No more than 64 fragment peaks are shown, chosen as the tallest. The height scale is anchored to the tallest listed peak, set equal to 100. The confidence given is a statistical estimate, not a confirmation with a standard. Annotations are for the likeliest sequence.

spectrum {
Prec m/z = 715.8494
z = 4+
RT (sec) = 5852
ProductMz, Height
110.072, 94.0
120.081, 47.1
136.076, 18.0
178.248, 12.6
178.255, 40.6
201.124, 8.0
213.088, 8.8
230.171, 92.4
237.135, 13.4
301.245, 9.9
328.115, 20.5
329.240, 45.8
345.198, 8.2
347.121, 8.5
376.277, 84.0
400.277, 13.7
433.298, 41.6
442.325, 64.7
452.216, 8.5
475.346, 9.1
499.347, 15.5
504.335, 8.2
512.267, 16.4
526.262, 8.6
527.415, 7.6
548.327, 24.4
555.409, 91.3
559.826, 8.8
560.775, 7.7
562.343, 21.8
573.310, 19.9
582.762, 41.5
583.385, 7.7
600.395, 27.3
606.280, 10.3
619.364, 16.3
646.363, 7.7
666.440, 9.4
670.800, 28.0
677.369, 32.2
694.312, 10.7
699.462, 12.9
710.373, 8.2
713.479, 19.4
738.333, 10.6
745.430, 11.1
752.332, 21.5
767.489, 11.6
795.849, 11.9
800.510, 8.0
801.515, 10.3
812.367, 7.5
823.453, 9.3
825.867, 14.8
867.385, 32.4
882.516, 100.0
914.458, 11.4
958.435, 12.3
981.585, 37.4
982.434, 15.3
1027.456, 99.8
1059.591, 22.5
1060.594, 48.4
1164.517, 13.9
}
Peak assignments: 110.072 H immonium, 230.171 intact tag, 376.277 y1, 120.081 F immonium, 433.298 y2, 867.385 b12-H2O^2+, 677.369 y4, 670.800 b9^2+, 562.343 y3, 752.332 b10^2+, 573.310 b3, 136.076 Y immonium, 825.867 b11^2+, 914.458 b6, 606.280 b8^2+, 526.262 b7^2+, 710.373 b4
Top candidate: [TMT6plex]-IDDHFGHC[Carbamidomethyl]EYFTVFSVDEGK[TMT6plex] (confidence 99%)
Elemental formula: C124[13C]8H188N28[15N]2O39S | Bond coverage: 12 of 19 | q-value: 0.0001 | Protein's organism: Desulfitobacterium hafniense | Observed mass: 2859.368 Da | Order taken from the database: I1-D3, F5-G6, T12-V16

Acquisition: The sample was sourced from Desulfitobacterium hafniense DCB-2. Conditions of this sample: strain: DCB-2; material: cells; extract: OFF-Gel peptide fraction; fraction: 01. For digestion, trypsin was used. Precursors were fragmented using HCD; instrument: Orbitrap Fusion Lumos.